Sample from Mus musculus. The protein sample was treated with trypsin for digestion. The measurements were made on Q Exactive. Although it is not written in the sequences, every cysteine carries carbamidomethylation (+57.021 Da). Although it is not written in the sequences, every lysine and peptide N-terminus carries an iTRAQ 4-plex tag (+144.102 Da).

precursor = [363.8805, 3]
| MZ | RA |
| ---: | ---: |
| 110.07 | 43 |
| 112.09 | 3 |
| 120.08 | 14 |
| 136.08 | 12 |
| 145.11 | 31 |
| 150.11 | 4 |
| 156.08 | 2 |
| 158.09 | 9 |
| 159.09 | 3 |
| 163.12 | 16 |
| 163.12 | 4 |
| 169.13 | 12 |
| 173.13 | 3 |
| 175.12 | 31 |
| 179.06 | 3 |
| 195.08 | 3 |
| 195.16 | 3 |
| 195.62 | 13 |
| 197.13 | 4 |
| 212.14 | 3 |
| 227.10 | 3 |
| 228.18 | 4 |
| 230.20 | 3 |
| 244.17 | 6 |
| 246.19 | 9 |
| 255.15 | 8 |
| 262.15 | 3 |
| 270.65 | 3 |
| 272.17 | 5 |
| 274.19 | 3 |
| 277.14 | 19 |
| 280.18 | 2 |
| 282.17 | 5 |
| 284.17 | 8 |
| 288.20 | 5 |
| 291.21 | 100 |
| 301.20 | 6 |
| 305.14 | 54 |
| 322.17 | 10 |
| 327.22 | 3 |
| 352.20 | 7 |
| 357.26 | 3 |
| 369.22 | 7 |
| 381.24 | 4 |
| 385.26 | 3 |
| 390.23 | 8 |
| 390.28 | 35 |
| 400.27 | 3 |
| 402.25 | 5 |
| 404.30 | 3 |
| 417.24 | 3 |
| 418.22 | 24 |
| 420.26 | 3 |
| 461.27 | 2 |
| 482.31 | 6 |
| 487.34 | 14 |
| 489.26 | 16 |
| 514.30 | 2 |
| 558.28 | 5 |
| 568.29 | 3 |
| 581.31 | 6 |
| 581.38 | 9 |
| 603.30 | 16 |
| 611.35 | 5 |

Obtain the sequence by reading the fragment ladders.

The precursor, m/z 363.8805 with charge state 3+, has neutral mass 1088.620 Da.

The y series goes from the C-terminus, and its starting value is water plus a proton (19.018):
y1 291.21: +272.19 = K(+144.10)
y2 390.28: +99.07 = V
y3 487.34: +97.06 = P
Subtracting the last y ion from MH+: 602.29 = a stretch that the mass alone does not identify

Take a proton (1.007) as the start and read the b series from the N-terminus:
b1 305.14: +304.13 = C(+57.02) with the terminal +144.10
b2 418.22: +113.08 = L/I
b3 489.26: +71.04 = A
b4 603.30: +114.04 = N
How far from the last b ion to MH+ minus water? 468.32 = a stretch that the mass alone does not identify

The peptide CIANPVK is the match, with a theoretical mass of 1088.626 Da. The ladders do not distinguish L from I.

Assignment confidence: 0.99
Marked peaks: 145.11: tag ion, 169.13: internal PV-CO, 197.13: internal PV, 244.17: y3++, 274.19: y1-NH3, 277.14: a1, 291.21: y1, 305.14: b1, 390.23: a2, 390.28: y2, 418.22: b2, 461.27: a3, 487.34: y3, 489.26: b3, 603.30: b4